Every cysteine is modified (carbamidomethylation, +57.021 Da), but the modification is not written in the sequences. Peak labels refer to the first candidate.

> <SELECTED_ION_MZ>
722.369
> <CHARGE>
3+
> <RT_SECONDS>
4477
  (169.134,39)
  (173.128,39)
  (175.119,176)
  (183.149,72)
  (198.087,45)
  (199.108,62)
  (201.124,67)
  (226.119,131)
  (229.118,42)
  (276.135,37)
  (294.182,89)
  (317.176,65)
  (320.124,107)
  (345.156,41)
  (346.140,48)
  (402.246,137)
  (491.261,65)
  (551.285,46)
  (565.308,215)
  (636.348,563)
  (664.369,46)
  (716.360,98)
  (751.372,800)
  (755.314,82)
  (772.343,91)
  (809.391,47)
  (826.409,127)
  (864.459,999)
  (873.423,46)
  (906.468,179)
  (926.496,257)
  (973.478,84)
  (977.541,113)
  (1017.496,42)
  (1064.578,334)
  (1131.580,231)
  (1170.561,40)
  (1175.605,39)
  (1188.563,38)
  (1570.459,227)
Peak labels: 173.13 int SI-CO; 175.12 y1; 198.09 b2-H2O; 201.12 int SI; 229.12 int ID; 276.14 int FQ; 402.25 y4; 491.26 b4; 565.31 y5; 636.35 y6; 751.37 y7; 826.41 b7; 864.46 y8; 873.42 b15-H2O²⁺; 973.48 b8; 977.54 y9; 1064.58 y10; 1170.56 b10-H2O; 1175.61 y11-NH3; 1188.56 b10
Best match: TNKFTYAFQSIIDAYGVAR
Certainty: near certain
Lower-ranked matches: n/a
Modifications: none
Cleavages seen: 11 of 18
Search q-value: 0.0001
Order not fixed by the main ion series: T1-F4, T5-A7, G16-A18

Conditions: The sample material stems from Schistosoma mansoni. Sample conditions: material: esophageal fragment; time: adult, 45 days after mouse infection. The digestion used trypsin.